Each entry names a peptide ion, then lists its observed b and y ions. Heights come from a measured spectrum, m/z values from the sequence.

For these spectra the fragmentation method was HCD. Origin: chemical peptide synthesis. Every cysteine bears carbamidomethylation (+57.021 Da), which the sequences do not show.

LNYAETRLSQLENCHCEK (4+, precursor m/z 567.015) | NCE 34
peak 147.113 59 (y1+)
peak 228.134 86 (b2+)
peak 276.155 12 (y2+)
peak 367.141 9 (y5++)
peak 391.198 12 (b3+)
peak 424.163 23 (y6++)
peak 436.186 57 (y3+)
peak 545.226 15 (y8++)
peak 558.928 16 (y13+++)
peak 573.245 36 (y4+)
peak 601.942 24 (y14+++)
peak 625.621 36 (y15+++)
peak 679.975 32 (y16+++)
peak 706.983 13 (b17+++)
peak 709.314 8 (y11++)
peak 733.276 29 (y5+)
peak 837.888 37 (y13++)
peak 847.319 66 (y6+)
peak 902.409 63 (y14++)
peak 915.434 8 (b15++)
peak 937.928 100 (y15++)
peak 976.361 43 (y7+)
peak 1019.459 12 (y16++)
peak 1089.445 13 (y8+)

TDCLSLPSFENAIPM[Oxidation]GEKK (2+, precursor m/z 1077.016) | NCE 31
peak 377.113 22 (b3+)
peak 461.272 4 (y4+)
peak 490.197 9 (b4+)
peak 577.229 19 (b5+)
peak 690.313 9 (b6+)
peak 705.360 100 (y6+)
peak 732.364 17 (y13++)
peak 788.906 3 (y14++)
peak 818.444 4 (y7+)
peak 1003.524 3 (y9+)
peak 1132.567 3 (y10+)
peak 1335.589 4 (b12+)
peak 1366.667 4 (y12+)
peak 1463.720 63 (y13+)
peak 1663.836 3 (y15+)

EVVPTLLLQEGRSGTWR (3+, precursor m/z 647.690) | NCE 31
peak 175.119 2 (y1+)
peak 229.118 16 (b2+)
peak 328.187 2 (b3+)
peak 410.215 2 (y7++)
peak 474.736 1 (y8++)
peak 519.267 1 (y4+)
peak 538.765 4 (y9++)
peak 595.307 10 (y10++)
peak 606.299 1 (y5+)
peak 651.849 14 (y11++)
peak 708.391 18 (y12++)
peak 758.915 18 (y13++)
peak 807.442 100 (y14++)
peak 819.422 1 (y7+)
peak 856.976 13 (y15++)

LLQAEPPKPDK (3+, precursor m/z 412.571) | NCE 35
peak 147.113 25 (y1+)
peak 227.175 13 (b2+)
peak 262.140 5 (y2+)
peak 292.674 3 (y5++)
peak 341.200 62 (y6++)
peak 359.193 56 (y3+)
peak 441.240 7 (y8++)
peak 584.340 25 (y5+)
peak 681.393 100 (y6+)
peak 810.436 5 (y7+)
peak 881.473 21 (y8+)

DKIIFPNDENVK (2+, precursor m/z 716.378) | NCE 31
peak 147.113 6 (y1+)
peak 244.129 48 (b2+)
peak 246.181 2 (y2+)
peak 357.213 56 (b3+)
peak 360.224 7 (y3+)
peak 408.198 2 (y7++)
peak 470.297 24 (b4+)
peak 481.733 3 (y8++)
peak 489.267 10 (y4+)
peak 604.294 4 (y5+)
peak 617.366 15 (b5+)
peak 658.864 4 (y11++)
peak 718.337 4 (y6+)
peak 815.389 100 (y7+)
peak 943.488 2 (b8+)
peak 962.458 75 (y8+)
peak 1075.542 57 (y9+)
peak 1186.574 2 (b10+)
peak 1188.626 22 (y10+)
peak 1285.642 2 (b11+)

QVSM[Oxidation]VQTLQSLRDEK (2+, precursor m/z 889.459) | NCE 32
peak 147.113 18 (y1+)
peak 228.134 23 (b2+)
peak 276.155 48 (y2+)
peak 462.202 16 (b4+)
peak 547.283 14 (y4+)
peak 747.400 56 (y6+)
peak 775.896 51 (y13++)
peak 816.406 19 (b14++)
peak 825.430 50 (y14++)
peak 875.458 61 (y7+)
peak 988.542 21 (y8+)
peak 1089.590 100 (y9+)
peak 1217.648 98 (y10+)
peak 1316.717 41 (y11+)
peak 1550.784 23 (y13+)

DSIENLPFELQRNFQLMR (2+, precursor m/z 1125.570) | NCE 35
peak 175.119 54 (y1+)
peak 203.066 6 (b2+)
peak 306.159 7 (y2+)
peak 316.150 12 (b3+)
peak 419.243 7 (y3+)
peak 445.193 17 (b4+)
peak 547.302 6 (y4+)
peak 559.236 18 (b5+)
peak 603.332 24 (y9++)
peak 667.854 3 (y10++)
peak 672.320 18 (b6+)
peak 694.370 7 (y5+)
peak 789.914 22 (y12++)
peak 808.413 10 (y6+)
peak 846.456 12 (y13++)
peak 903.478 31 (y14++)
peak 916.452 2 (b15++)
peak 967.999 3 (y15++)
peak 1024.541 3 (y16++)
peak 1045.484 1 (b9+)
peak 1068.057 100 (y17++)
peak 1092.573 2 (y8+)
peak 1205.657 3 (y9+)

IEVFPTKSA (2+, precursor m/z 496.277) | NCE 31
peak 243.134 100 (b2+)
peak 252.145 7 (y5++)
peak 305.182 16 (y3+)
peak 342.202 19 (b3+)
peak 503.282 92 (y5+)
peak 650.351 42 (y6+)
peak 749.419 19 (y7+)
peak 878.462 12 (y8+)

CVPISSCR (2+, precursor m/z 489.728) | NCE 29
peak 175.119 2 (y1+)
peak 260.106 15 (b2+)
peak 335.150 1 (y2+)
peak 357.159 1 (b3+)
peak 360.179 28 (y6++)
peak 422.182 2 (y3+)
peak 509.214 22 (y4+)
peak 622.298 7 (y5+)
peak 719.350 100 (y6+)

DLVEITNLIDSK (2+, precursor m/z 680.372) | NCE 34
peak 147.113 48 (y1+)
peak 229.118 100 (b2+)
peak 234.145 27 (y2+)
peak 328.187 20 (b3+)
peak 349.172 25 (y3+)
peak 457.229 13 (b4+)
peak 462.256 17 (y4+)
peak 575.340 10 (y5+)
peak 671.361 9 (b6+)
peak 689.383 10 (y6+)
peak 790.430 39 (y7+)
peak 903.515 37 (y8+)
peak 1032.557 39 (y9+)
peak 1131.626 15 (y10+)

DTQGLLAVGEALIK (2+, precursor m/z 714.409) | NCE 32
peak 147.113 16 (y1+)
peak 217.082 12 (b2+)
peak 260.197 16 (y2+)
peak 345.140 11 (b3+)
peak 373.281 11 (y3+)
peak 402.162 45 (b4+)
peak 444.318 17 (y4+)
peak 515.246 18 (b5+)
peak 573.361 6 (y5+)
peak 628.330 8 (b6+)
peak 630.382 61 (y6+)
peak 699.367 9 (b7+)
peak 729.451 52 (y7+)
peak 798.436 4 (b8+)
peak 800.488 91 (y8+)
peak 913.572 100 (y9+)
peak 984.500 1 (b10+)
peak 1026.656 18 (y10+)
peak 1055.537 1 (b11+)
peak 1083.677 54 (y11+)
peak 1211.736 3 (y12+)

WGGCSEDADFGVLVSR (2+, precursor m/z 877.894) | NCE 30
peak 175.119 54 (y1+)
peak 244.108 13 (b2+)
peak 262.151 66 (y2+)
peak 301.130 18 (b3+)
peak 361.219 49 (y3+)
peak 461.160 16 (b4+)
peak 474.303 68 (y4+)
peak 630.393 78 (y6+)
peak 777.462 100 (y7+)
peak 892.489 55 (y8+)
peak 963.526 86 (y9+)
peak 1078.553 97 (y10+)
peak 1207.595 23 (y11+)
peak 1294.627 70 (y12+)
peak 1568.701 21 (y15+)